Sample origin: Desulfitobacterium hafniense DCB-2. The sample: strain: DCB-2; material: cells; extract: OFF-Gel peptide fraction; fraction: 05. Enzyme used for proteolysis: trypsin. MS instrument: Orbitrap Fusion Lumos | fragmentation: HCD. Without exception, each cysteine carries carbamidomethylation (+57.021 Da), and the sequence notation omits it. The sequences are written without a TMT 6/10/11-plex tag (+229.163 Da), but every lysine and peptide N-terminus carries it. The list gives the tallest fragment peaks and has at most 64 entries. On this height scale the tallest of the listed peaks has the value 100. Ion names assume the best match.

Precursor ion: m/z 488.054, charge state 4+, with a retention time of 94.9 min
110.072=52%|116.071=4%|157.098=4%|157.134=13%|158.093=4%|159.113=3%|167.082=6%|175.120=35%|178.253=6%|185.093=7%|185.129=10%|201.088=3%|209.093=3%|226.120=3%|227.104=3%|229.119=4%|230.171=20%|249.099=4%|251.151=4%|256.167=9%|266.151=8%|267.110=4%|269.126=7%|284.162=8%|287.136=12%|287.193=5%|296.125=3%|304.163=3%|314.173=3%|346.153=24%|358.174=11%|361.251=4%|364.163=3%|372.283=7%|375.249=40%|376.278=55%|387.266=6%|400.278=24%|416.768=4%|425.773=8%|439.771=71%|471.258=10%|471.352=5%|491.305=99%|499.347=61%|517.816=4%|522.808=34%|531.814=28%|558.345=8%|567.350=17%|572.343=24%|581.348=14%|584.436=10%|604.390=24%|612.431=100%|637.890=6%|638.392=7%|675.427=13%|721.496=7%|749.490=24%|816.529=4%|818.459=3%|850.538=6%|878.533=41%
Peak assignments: 110.072 [immonium H], 157.098 [internal PS-CO], 157.134 [internal LA-CO], 167.082 [internal PS-H2O], 185.093 [internal PS], 185.129 [internal LA], 209.093 [internal EP-H2O], 227.104 [internal EP], 229.119 [internal ID], 230.171 [intact tag], 249.099 [internal HE-H2O], 251.151 [internal LH], 266.151 [internal PSV-H2O], 267.110 [internal HE], 284.162 [internal PSV], 287.193 [b1], 346.153 [internal HEP-H2O], 364.163 [internal HEP], 372.283 [a2], 375.249 [b5++], 376.278 [y1], 400.278 [b2], 439.771 [b6++], 471.352 [a3], 491.305 [y2], 499.347 [b3], 522.808 [b8-H2O++], 531.814 [b8++], 572.343 [b9-H2O++], 581.348 [b9++], 584.436 [a4], 604.390 [y3], 612.431 [b4], 637.890 [b10++], 638.392 [b10++ iso1], 675.427 [y4], 721.496 [a5], 749.490 [b5], 850.538 [a6], 878.533 [b6]
Candidate peptides:
1. GIVLHEPSVLAIDK (99%)
Mods: only the fixed ones | Elemental formula: C84[13C]8H155N19[15N]2O24 | Intensity explained: 84% | Backbone bonds with an ion: 12 of 13 | Protein: Cell shape-determining protein MreB (mreB, B8FZ06) | Position in protein: 23-36 | Species: Desulfitobacterium hafniense | Measured neutral mass: 1948.187 Da | Order taken from the database: P7-S8